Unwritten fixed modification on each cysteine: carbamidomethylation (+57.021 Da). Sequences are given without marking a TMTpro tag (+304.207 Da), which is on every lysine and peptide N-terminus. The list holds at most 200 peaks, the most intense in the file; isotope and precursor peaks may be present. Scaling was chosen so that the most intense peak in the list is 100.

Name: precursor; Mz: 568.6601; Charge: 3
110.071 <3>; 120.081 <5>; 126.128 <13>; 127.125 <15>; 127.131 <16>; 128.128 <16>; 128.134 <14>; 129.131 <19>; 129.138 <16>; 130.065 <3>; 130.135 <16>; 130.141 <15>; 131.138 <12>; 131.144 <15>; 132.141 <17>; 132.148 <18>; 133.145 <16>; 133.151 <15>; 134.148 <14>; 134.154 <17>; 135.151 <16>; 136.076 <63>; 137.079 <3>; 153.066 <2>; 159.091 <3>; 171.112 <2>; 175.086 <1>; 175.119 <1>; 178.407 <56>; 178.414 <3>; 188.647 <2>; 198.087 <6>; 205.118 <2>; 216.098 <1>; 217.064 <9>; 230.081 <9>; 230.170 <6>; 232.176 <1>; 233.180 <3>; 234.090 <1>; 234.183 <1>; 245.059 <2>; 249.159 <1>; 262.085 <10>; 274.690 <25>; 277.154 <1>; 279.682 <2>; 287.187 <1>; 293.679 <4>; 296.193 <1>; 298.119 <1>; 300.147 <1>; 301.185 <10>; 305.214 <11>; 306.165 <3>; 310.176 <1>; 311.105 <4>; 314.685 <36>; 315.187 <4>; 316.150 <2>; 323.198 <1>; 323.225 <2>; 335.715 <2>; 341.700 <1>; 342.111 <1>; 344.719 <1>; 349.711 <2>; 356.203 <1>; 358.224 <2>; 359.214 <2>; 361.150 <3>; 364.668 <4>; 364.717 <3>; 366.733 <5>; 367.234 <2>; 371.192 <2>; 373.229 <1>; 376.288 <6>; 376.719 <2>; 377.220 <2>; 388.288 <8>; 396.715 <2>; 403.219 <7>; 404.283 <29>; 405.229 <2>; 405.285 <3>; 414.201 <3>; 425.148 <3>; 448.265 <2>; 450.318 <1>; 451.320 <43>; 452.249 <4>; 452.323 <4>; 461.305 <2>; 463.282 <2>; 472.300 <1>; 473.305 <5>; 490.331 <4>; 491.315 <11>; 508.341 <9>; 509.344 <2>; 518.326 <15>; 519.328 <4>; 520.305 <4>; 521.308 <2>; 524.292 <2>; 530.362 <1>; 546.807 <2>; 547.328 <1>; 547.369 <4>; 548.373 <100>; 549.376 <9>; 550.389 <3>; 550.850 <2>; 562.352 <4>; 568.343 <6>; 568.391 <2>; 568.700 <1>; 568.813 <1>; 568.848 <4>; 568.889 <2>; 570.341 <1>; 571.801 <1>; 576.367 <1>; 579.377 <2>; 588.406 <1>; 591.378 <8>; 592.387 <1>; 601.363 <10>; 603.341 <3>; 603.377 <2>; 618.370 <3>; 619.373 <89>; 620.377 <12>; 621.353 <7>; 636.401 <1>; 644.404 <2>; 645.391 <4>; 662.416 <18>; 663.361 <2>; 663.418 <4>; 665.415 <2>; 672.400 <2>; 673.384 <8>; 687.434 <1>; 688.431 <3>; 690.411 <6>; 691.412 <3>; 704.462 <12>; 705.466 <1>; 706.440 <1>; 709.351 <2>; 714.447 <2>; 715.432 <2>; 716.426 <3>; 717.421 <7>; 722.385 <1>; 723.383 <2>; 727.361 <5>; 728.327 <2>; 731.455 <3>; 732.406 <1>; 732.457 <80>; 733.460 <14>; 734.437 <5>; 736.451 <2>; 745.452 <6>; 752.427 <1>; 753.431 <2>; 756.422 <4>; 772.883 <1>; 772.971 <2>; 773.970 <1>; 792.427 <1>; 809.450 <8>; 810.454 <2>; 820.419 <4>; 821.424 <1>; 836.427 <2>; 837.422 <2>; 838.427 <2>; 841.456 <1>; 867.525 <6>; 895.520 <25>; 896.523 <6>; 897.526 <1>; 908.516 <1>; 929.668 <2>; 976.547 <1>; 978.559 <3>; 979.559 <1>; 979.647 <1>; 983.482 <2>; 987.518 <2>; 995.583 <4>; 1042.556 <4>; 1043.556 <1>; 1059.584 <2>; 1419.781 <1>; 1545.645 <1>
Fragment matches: 451.320 -> y1 | 548.373 -> y2 | 274.690 -> y2++ | 662.416 -> y3 | 809.450 -> y4 | 405.229 -> y4++ | 404.283 -> b1 | 491.315 -> b2 | 619.373 -> b3 | 732.457 -> b4 | 895.520 -> b5 | 1042.556 -> b6 | 530.362 -> y2-H2O | 644.404 -> y3-H2O | 645.391 -> y3-NH3 | 323.198 -> y3-NH3++ | 745.452 -> y4-CH4SO | 792.427 -> y4-NH3 | 373.229 -> y4-CH4SO++ | 396.715 -> y4-NH3++ | 908.516 -> y5-CH4SO | 473.305 -> b2-H2O | 601.363 -> b3-H2O | 714.447 -> b4-H2O | 715.432 -> b4-NH3 | 978.559 -> b6-CH4SO | 376.288 -> a1 | 591.378 -> a3 | 704.462 -> a4 | 867.525 -> a5 | 547.328 -> prec-CH4SO+++ | 198.087 -> SQ-H2O internal | 216.098 -> SQ internal | 234.090 -> M[Oxidation]N-CO internal | 249.159 -> LY-CO internal | 262.085 -> M[Oxidation]N internal | 277.154 -> LY internal | 311.105 -> YM[Oxidation] internal | 425.148 -> YM[Oxidation]N internal | 136.076 -> imm Y | 305.214 -> tag ion | 126.128 -> tag reporter | 127.125 -> tag reporter | 127.131 -> tag reporter | 128.128 -> tag reporter | 128.134 -> tag reporter | 129.131 -> tag reporter | 129.138 -> tag reporter | 130.135 -> tag reporter | 130.141 -> tag reporter | 131.138 -> tag reporter | 131.144 -> tag reporter | 132.141 -> tag reporter | 132.148 -> tag reporter | 133.145 -> tag reporter | 133.151 -> tag reporter | 134.148 -> tag reporter | 134.154 -> tag reporter | 135.151 -> tag reporter | 137.079 -> imm Y iso1 | 405.285 -> b1 iso1 | 452.323 -> y1 iso1 | 549.376 -> y2 iso1 | 592.387 -> a3 iso1 | 620.377 -> b3 iso1 | 663.418 -> y3 iso1 | 705.466 -> a4 iso1 | 733.460 -> b4 iso1 | 810.454 -> y4 iso1 | 896.523 -> b5 iso1 | 897.526 -> b5 iso2 | 979.559 -> b6-CH4SO iso1 | 1043.556 -> b6 iso1
What it could be:
#1 VSQLYM[Oxidation]NPK (99%)
Elemental formula: C64[13C]14H128N14[15N]4O21S
Calculated monoisotopic mass: 1702.9573 Da
Bond coverage: 8 of 8
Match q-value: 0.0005
Species: Homo sapiens
Precursor neutral mass: 1702.958 Da
Order not shown by the fragments: none

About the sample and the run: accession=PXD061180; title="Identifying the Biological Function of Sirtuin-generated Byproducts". Sample organism: Homo sapiens. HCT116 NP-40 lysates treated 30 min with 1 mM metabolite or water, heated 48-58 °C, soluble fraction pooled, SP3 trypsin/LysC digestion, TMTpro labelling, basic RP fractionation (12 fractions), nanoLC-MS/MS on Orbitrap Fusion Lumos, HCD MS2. Experimental condition: strain: HCT116; material: cell lysate; extract: soluble fraction after 48-58 °C heat gradient; multiplexed treatments: water control, O-acetyl-ADP-ribose, ADP-ribose, nicotinamide, NAD, AMP (1 mM each). Digestion enzyme: trypsin. MS2 spectra: HCD, acquired on Orbitrap Fusion Lumos.